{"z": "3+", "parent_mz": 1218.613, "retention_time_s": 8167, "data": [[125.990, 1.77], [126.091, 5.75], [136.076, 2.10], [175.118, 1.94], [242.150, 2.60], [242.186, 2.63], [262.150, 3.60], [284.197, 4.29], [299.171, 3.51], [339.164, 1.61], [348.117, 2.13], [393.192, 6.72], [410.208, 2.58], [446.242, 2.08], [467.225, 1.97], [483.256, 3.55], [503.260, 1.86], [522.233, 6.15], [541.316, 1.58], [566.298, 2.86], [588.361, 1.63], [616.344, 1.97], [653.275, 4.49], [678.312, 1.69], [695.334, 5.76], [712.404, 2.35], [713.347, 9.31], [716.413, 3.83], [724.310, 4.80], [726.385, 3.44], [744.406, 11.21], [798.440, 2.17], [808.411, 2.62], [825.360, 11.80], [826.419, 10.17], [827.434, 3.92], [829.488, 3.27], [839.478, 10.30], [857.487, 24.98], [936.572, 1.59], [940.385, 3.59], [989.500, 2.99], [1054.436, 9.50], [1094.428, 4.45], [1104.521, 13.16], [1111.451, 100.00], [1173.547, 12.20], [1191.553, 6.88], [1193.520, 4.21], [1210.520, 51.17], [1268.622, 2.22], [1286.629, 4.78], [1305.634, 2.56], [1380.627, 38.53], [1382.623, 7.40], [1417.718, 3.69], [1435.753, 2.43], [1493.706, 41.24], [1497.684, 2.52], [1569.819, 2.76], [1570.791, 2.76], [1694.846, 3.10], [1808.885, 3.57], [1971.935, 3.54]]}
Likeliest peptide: LQGLGAGFIPGTLNTEIYDSIIK[Acetyl]VGNDTAMEMSR, highly likely
Modifications: acetylation on K23; Chemical formula: C159H257N41O53S2; Calculated mass: 3652.8117 Da; Explained intensity: 73%; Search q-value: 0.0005; Protein match: Cysteine synthase (cysK, P63870); Taxon: Staphylococcus aureus; Measured neutral mass: 3652.817 Da; Residues the ladder does not order: L1-Q2, L4-F8, P10-E16, Y18-I21
What each peak is: y_1 +R at 175.118; y_2 +S at 262.150; y_3 +M at 393.192; y_4 +E at 522.233; y_5 +M at 653.275; y_6 +A at 724.310; y_7 +T at 825.360; y_8 +D at 940.385; y_9 +N at 1054.436; y_10 +G at 1111.451; y_11 +V at 1210.520; y_12 +K[Acetyl] at 1380.627; y_13 +I at 1493.706; y_17 at 1971.935; b_2 +LQ at 242.150; b_3 +G at 299.171; b_8 at 744.406; b_9 +I at 857.487; b_16 at 1569.819; y_10-NH3 at 1094.428; b_8-H2O at 726.385; b_9-H2O at 839.478; a_8 at 716.413; a_9 at 829.488; internal IK[Acetyl] at 284.197; internal PGTLN at 483.256; imm(K(ac)-NH3) at 126.091; imm(Y) at 136.076

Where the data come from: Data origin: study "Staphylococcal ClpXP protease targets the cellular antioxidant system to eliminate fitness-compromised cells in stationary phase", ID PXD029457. Sampled organism(s): Staphylococcus aureus. Digestion: trypsin. Run on Orbitrap Fusion Lumos.